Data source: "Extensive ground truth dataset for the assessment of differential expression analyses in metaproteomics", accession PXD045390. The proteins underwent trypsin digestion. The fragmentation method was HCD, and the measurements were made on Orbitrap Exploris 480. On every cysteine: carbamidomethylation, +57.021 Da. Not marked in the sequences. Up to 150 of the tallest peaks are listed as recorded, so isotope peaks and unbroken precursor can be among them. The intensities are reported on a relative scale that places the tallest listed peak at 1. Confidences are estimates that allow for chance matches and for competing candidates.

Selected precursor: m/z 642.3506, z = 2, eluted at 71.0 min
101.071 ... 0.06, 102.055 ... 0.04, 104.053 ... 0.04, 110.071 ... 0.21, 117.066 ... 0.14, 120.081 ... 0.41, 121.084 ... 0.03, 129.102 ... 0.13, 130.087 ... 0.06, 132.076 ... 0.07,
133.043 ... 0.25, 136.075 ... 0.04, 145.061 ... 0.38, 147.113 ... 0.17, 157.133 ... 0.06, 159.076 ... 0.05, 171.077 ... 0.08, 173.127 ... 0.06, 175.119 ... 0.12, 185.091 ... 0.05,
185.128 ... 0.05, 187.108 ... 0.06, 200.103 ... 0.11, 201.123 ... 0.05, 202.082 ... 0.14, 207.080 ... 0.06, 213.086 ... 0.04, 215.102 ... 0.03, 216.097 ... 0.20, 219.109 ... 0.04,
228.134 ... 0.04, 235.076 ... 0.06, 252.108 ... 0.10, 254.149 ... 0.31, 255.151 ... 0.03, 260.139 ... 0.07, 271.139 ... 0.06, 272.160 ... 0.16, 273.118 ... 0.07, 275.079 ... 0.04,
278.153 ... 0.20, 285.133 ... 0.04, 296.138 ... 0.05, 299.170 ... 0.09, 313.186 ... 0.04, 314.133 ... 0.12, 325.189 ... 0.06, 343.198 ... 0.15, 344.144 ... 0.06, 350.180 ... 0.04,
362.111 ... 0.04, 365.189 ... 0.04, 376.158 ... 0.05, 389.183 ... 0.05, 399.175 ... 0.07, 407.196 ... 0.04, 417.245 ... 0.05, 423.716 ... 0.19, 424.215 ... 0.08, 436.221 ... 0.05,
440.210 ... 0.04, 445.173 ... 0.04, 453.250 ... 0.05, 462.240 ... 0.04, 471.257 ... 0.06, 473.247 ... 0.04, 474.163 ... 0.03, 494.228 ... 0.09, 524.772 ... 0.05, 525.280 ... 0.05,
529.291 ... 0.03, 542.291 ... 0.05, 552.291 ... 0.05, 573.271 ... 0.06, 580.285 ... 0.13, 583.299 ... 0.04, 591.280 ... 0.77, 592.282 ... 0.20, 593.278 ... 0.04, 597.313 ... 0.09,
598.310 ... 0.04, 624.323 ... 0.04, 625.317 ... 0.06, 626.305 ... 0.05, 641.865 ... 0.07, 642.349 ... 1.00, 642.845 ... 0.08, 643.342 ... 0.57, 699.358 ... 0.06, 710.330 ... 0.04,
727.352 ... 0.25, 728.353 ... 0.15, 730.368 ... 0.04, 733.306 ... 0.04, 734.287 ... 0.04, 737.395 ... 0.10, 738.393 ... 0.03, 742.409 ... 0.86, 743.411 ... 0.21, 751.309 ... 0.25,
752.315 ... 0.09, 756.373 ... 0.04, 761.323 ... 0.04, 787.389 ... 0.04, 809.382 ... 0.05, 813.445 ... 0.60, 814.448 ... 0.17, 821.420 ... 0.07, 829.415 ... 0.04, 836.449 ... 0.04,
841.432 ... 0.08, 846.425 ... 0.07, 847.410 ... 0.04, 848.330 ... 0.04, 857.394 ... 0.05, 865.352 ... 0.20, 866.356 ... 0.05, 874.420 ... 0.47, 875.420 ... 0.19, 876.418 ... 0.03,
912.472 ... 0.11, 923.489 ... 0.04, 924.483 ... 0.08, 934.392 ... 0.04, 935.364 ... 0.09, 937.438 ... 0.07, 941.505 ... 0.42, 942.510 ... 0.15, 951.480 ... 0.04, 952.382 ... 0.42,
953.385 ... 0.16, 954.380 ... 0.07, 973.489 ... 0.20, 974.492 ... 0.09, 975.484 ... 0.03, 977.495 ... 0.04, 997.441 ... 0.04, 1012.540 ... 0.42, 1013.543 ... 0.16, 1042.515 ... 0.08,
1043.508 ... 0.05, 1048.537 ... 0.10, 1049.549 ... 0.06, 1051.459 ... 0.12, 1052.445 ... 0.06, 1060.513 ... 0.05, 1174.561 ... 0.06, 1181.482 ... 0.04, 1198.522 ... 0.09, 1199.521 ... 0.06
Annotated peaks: 101.071 Q immonium, 102.055 E immonium, 159.076 b2, 175.119 y1, 254.149 b3-H2O, 255.151 b3-H2O 13C, 271.139 int(AQA), 272.160 b3, 313.186 int(IAQ), 325.189 b4-H2O, 343.198 b4, 417.245 y3, 453.250 b5-H2O, 471.257 b5, 542.291 b6, 642.349 precursor++, 642.845 precursor++ 13C, 742.409 y6, 743.411 y6 13C, 813.445 y7, 814.448 y7 13C, 923.489 y8-H2O, 924.483 y8-NH3, 941.505 y8, 942.510 y8 13C, 1012.540 y9, 1013.543 y9 13C
Top hit: ASIAQAPVELER
Est. probability: 99%
Modified residues: none | Molecular formula: C55H94N16O19 | Monoisotopic mass: 1282.6881 Da | Precursor error: -1.1 ppm | Explained intensity: 31% | Observed mass: 1282.687 Da
Probable second peptide in the scan: SGAINHFFVSNCPSEMK (3+), giving 145.061 b2, 147.113 y1, 216.097 b3, 278.153 y2, 407.196 y3, 494.228 y4, 580.285 b6, 591.280 y5, 727.352 b7, 751.309 y6, 865.352 y7, 874.420 b8, 952.382 y8, 973.489 b9, 1051.459 y9, 1060.513 b10, 1174.561 b11, 1198.522 y10